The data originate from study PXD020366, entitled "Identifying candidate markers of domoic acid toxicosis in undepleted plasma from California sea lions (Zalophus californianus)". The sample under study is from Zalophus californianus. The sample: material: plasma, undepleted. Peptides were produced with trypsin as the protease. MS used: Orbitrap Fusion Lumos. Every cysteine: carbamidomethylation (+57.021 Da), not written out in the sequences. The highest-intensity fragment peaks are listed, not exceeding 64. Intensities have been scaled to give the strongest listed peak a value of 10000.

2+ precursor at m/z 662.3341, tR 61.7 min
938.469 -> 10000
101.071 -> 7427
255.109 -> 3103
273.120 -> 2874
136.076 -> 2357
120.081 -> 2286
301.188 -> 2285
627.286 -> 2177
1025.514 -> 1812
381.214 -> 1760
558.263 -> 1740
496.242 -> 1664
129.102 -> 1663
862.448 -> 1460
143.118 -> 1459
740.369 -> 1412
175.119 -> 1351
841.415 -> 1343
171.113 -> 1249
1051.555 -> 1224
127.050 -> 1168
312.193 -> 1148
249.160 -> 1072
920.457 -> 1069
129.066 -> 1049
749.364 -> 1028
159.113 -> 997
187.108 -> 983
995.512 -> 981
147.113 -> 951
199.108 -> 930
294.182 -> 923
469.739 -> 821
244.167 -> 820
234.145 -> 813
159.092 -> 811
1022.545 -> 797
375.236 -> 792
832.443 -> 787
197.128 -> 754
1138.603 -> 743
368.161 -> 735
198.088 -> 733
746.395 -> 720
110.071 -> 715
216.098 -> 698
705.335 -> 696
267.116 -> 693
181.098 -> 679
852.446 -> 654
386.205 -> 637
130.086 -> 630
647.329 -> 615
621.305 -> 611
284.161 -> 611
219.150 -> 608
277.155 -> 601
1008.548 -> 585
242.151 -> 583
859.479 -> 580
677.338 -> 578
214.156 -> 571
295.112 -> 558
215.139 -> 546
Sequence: GSQLPTIMDFSK
Estimated confidence: 99%
Elemental formula: C58H94N14O19S; Calculated mass: 1322.6540 Da; Precursor mass error: -0.3 ppm; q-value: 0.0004; Source protein: Apolipoprotein B-100 isoform X1 (APOB, A0A6J2FF83); Location: 617-628; Order not shown by the fragments: G1-Q3
Peak identities:
938.469 -> 10000 y8
101.071 -> 7427 Q immonium
255.109 -> 3103 b3-H2O
273.120 -> 2874 b3
136.076 -> 2357 ?
120.081 -> 2286 F immonium
301.188 -> 2285 ?
627.286 -> 2177 y5
1025.514 -> 1812 ?
381.214 -> 1760 y3
558.263 -> 1740 int. PTIMD
496.242 -> 1664 y4
129.102 -> 1663 y1-H2O
862.448 -> 1460 ?
143.118 -> 1459 ?
740.369 -> 1412 y6
175.119 -> 1351 ?
841.415 -> 1343 y7
171.113 -> 1249 int. PT-CO
1051.555 -> 1224 y9
127.050 -> 1168 b2-H2O
312.193 -> 1148 int. LPT
249.160 -> 1072 ?
920.457 -> 1069 y8-H2O
129.066 -> 1049 ?
749.364 -> 1028 ?
159.113 -> 997 ?
187.108 -> 983 ?
995.512 -> 981 ?
147.113 -> 951 y1
199.108 -> 930 int. PT
294.182 -> 923 int. LPT-H2O
469.739 -> 821 y8^2
244.167 -> 820 ?
234.145 -> 813 y2
159.092 -> 811 ?
1022.545 -> 797 ?
375.236 -> 792 ?
832.443 -> 787 ?
197.128 -> 754 int. TI-H2O
1138.603 -> 743 ?
368.161 -> 735 ?
198.088 -> 733 int. SQ-H2O
746.395 -> 720 ?
110.071 -> 715 ?
216.098 -> 698 int. SQ
705.335 -> 696 int. PTIMDF
267.116 -> 693 ?
181.098 -> 679 int. PT-H2O
852.446 -> 654 ?
386.205 -> 637 b4
130.086 -> 630 y1-NH3
647.329 -> 615 ?
621.305 -> 611 ?
284.161 -> 611 ?
219.150 -> 608 ?
277.155 -> 601 ?
1008.548 -> 585 ?
242.151 -> 583 int. QL
859.479 -> 580 ?
677.338 -> 578 ?
214.156 -> 571 int. QL-CO
295.112 -> 558 ?
215.139 -> 546 int. TI